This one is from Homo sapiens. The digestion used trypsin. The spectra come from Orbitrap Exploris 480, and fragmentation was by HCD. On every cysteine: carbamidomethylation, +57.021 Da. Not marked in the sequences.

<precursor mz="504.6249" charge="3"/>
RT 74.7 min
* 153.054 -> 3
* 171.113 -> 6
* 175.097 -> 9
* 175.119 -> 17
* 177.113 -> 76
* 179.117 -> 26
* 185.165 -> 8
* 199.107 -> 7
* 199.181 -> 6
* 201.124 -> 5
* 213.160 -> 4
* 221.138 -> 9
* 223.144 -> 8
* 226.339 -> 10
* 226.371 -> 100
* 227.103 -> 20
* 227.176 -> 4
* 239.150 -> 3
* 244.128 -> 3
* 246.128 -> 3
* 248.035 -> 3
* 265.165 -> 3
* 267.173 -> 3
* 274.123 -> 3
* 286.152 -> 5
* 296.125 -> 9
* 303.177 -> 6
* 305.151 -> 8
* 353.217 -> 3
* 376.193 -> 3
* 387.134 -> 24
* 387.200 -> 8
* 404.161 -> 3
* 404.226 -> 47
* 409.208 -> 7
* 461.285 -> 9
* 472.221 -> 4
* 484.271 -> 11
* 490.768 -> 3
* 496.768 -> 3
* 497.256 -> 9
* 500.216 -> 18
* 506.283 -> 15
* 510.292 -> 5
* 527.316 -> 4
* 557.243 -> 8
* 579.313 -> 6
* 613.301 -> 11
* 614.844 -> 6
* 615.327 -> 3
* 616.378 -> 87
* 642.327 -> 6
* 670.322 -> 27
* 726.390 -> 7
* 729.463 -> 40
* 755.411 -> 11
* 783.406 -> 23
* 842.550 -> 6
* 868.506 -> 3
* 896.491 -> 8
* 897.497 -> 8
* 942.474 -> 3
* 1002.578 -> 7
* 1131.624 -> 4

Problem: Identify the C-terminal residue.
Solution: Arginine (R).

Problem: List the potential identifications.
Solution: LGIPECILLVTQR
Assignment confidence: confident

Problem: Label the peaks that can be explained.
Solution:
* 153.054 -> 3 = ?
* 171.113 -> 6 = b2
* 175.097 -> 9 = ?
* 175.119 -> 17 = y1
* 177.113 -> 76 = ?
* 179.117 -> 26 = ?
* 185.165 -> 8 = ?
* 199.107 -> 7 = ?
* 199.181 -> 6 = ?
* 201.124 -> 5 = ?
* 213.160 -> 4 = ?
* 221.138 -> 9 = ?
* 223.144 -> 8 = ?
* 226.339 -> 10 = ?
* 226.371 -> 100 = ?
* 227.103 -> 20 = ?
* 227.176 -> 4 = ?
* 239.150 -> 3 = ?
* 244.128 -> 3 = ?
* 246.128 -> 3 = ?
* 248.035 -> 3 = ?
* 265.165 -> 3 = ?
* 267.173 -> 3 = ?
* 274.123 -> 3 = ?
* 286.152 -> 5 = y2-NH3
* 296.125 -> 9 = ?
* 303.177 -> 6 = y2
* 305.151 -> 8 = ?
* 353.217 -> 3 = ?
* 376.193 -> 3 = ?
* 387.134 -> 24 = int PEC
* 387.200 -> 8 = y3-NH3
* 404.161 -> 3 = ?
* 404.226 -> 47 = y3
* 409.208 -> 7 = ?
* 461.285 -> 9 = ?
* 472.221 -> 4 = ?
* 484.271 -> 11 = ?
* 490.768 -> 3 = ?
* 496.768 -> 3 = ?
* 497.256 -> 9 = ?
* 500.216 -> 18 = int IPEC
* 506.283 -> 15 = ?
* 510.292 -> 5 = b5
* 527.316 -> 4 = ?
* 557.243 -> 8 = ?
* 579.313 -> 6 = ?
* 613.301 -> 11 = int PECIL
* 614.844 -> 6 = y10²⁺
* 615.327 -> 3 = ?
* 616.378 -> 87 = y5
* 642.327 -> 6 = a6
* 670.322 -> 27 = b6
* 726.390 -> 7 = int PECILL
* 729.463 -> 40 = y6
* 755.411 -> 11 = a7
* 783.406 -> 23 = b7
* 842.550 -> 6 = y7
* 868.506 -> 3 = ?
* 896.491 -> 8 = b8
* 897.497 -> 8 = b8 iso1
* 942.474 -> 3 = ?
* 1002.578 -> 7 = y8
* 1131.624 -> 4 = y9

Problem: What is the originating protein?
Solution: A-kinase anchor protein 13 (AKAP13, Q12802), residues 2137 to 2149.

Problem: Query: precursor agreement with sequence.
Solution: The mass error is -0.8 ppm, as the calculated m/z is 504.6253.

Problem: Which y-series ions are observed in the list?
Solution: y1, y2, y3, y5, y6, y7, y8, y9 and y10.